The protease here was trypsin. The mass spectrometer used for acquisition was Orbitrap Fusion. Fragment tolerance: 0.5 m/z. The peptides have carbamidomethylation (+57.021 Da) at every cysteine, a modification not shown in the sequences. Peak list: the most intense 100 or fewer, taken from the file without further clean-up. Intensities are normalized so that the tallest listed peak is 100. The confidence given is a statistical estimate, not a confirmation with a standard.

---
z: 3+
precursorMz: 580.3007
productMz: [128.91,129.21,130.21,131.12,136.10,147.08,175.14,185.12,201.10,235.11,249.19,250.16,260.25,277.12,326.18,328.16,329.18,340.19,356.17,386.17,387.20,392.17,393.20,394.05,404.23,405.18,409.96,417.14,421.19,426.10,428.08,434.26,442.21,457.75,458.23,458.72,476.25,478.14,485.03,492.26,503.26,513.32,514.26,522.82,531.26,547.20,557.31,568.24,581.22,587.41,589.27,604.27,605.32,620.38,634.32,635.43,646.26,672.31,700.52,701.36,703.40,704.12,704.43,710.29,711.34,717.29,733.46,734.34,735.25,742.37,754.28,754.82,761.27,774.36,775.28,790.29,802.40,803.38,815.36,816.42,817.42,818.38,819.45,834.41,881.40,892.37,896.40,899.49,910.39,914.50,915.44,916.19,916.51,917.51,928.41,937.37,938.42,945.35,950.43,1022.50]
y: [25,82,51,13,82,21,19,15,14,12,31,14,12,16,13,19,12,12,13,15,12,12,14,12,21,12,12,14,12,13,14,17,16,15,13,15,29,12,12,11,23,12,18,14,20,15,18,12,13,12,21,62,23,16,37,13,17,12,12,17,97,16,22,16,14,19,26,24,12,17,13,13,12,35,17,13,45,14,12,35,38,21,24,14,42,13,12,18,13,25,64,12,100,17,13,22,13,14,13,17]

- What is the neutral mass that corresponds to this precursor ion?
  Multiplying (m/z − 1.00728) by 3 gives a neutral mass of 1737.880 Da.

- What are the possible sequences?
  RGM[Oxidation]DIQGYVVTVQTR (0.99)

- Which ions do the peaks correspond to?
  175.14 = y1, 404.23 = y3, 503.26 = y4, 604.27 = y5, 703.40 = y6, 802.40 = y7, 1022.50 = y9, 476.25 = b4, 589.27 = b5, 717.29 = b6, 774.36 = b7, 937.37 = b8, 568.24 = b10^2+, 386.17 = y3-H2O, 129.21 = a1, 136.10 = imm. Y, 605.32 = y5 13C, 775.28 = b7 13C, 803.38 = y7 13C, 938.42 = b8 13C

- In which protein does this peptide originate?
  DSH-like (Tery_3461, Q10YX1), residues 399 to 413.